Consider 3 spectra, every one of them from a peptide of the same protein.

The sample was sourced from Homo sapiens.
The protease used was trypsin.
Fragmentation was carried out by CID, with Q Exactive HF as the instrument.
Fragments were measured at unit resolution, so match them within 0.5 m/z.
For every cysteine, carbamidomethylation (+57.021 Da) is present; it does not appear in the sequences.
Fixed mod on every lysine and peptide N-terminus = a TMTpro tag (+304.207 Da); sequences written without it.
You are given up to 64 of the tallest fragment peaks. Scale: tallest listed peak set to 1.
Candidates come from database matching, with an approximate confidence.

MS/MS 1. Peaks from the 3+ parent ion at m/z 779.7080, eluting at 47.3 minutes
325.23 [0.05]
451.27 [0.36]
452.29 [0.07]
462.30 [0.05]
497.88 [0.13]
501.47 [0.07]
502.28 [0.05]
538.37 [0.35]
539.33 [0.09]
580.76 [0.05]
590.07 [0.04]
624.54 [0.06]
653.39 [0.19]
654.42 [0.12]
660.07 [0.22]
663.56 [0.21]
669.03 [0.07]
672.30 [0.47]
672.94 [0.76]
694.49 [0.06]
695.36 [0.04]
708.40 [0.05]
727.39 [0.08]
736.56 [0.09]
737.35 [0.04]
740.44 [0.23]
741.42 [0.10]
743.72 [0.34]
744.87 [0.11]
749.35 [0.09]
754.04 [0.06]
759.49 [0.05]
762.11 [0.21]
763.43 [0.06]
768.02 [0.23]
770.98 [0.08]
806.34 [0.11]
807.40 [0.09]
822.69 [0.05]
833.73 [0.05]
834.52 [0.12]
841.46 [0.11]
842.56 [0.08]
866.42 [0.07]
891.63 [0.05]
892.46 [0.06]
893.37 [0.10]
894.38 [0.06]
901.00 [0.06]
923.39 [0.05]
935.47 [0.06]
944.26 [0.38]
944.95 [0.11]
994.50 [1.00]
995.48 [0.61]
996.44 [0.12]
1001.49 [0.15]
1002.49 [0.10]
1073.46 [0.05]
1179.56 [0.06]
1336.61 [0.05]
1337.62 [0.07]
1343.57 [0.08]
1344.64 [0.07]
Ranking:
- NSSTGDGAPSSACTSDSK [0.99]
Annotation: y1 (451.27); y2 (538.37); y3 (653.39); y4 (740.44); y5 (841.46); y6 (1001.49); y6++ (501.47); y10 (1343.57); y10++ (672.30); y12++ (736.56); b4 (694.49); b6 (866.42); b7 (923.39); b8 (994.50); b8++ (497.88); b12 (1336.61); b12++ (669.03); b17++ (944.26); y10-H2O++ (663.56); y12-H2O++ (727.39); b9-H2O (1073.46); b12-H2O++ (660.07); y1 isotope (452.29); y2 isotope (539.33); y4 isotope (741.42); b8 isotope (995.48); y6 isotope (1002.49); y10 isotope (1344.64)

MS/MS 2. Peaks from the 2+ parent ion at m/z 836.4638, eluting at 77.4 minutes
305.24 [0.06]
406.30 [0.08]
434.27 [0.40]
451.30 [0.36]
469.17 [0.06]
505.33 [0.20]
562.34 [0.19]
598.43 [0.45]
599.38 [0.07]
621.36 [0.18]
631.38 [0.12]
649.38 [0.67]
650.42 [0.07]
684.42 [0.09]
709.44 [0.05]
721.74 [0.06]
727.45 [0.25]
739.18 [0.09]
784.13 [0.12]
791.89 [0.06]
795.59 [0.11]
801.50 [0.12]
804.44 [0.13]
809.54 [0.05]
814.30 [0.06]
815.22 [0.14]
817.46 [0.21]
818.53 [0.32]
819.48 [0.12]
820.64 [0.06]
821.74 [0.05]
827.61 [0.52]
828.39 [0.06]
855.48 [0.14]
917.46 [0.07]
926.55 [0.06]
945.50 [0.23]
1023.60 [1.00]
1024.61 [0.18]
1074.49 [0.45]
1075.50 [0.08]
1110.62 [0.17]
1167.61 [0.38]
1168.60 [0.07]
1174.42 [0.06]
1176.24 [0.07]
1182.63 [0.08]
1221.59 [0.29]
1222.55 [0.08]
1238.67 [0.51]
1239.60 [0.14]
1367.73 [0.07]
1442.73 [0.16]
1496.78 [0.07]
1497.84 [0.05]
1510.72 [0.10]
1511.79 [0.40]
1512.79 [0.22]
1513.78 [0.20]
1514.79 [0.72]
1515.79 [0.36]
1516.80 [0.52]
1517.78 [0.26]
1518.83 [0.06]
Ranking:
- EAGSPAQEFK [0.99]
Annotation: y1 (451.30); y2 (598.43); y3 (727.45); y4 (855.48); y5 (926.55); y6 (1023.60); y7 (1110.62); y8 (1167.61); y9 (1238.67); b1 (434.27); b2 (505.33); b3 (562.34); b4 (649.38); b6 (817.46); b7 (945.50); b8 (1074.49); b9 (1221.59); y3-H2O (709.44); b4-H2O (631.38); a1 (406.30); a4 (621.36); a7 (917.46); prec-H2O++ (827.61); y2 isotope (599.38); b4 isotope (650.42); y6 isotope (1024.61); b8 isotope (1075.50); y8 isotope (1168.60); b9 isotope (1222.55); y9 isotope (1239.60)

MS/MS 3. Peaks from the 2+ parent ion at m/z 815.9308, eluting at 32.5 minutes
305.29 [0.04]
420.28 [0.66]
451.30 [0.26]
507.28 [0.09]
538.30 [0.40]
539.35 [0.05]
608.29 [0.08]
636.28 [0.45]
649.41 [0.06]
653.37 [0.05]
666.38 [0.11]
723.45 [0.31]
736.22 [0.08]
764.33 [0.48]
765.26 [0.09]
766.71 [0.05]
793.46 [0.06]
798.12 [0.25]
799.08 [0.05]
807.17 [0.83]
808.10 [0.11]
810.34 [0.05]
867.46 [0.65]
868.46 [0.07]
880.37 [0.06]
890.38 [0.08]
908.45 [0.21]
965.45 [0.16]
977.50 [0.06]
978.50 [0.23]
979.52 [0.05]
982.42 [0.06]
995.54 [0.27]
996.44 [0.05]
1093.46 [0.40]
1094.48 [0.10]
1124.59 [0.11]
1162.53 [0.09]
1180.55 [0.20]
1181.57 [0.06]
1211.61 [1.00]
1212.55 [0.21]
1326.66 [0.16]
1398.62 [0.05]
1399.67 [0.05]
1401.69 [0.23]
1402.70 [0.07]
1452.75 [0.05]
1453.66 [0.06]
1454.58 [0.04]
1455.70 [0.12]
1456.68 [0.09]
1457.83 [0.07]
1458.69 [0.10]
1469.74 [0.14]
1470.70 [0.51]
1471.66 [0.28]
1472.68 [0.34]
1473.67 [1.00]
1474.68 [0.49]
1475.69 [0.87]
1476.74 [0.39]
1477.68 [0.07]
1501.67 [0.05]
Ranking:
- DSEQGSGQSK [0.99]
Annotation: y1 (451.30); y2 (538.30); y3 (666.38); y4 (723.45); y5 (810.34); y6 (867.46); y7 (995.54); y8 (1124.59); y9 (1211.61); b1 (420.28); b2 (507.28); b3 (636.28); b4 (764.33); b6 (908.45); b7 (965.45); b8 (1093.46); b9 (1180.55); y3-NH3 (649.41); y7-H2O (977.50); y7-NH3 (978.50); b6-H2O (890.38); b9-H2O (1162.53); a3 (608.29); a6 (880.37); prec-H2O++ (807.17); y2 isotope (539.35); b4 isotope (765.26); y6 isotope (868.46); y7-NH3 isotope (979.52); y7 isotope (996.44); b8 isotope (1094.48); b9 isotope (1181.57); y9 isotope (1212.55)

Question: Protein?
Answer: Protein PRRC2B (PRRC2B, Q5JSZ5).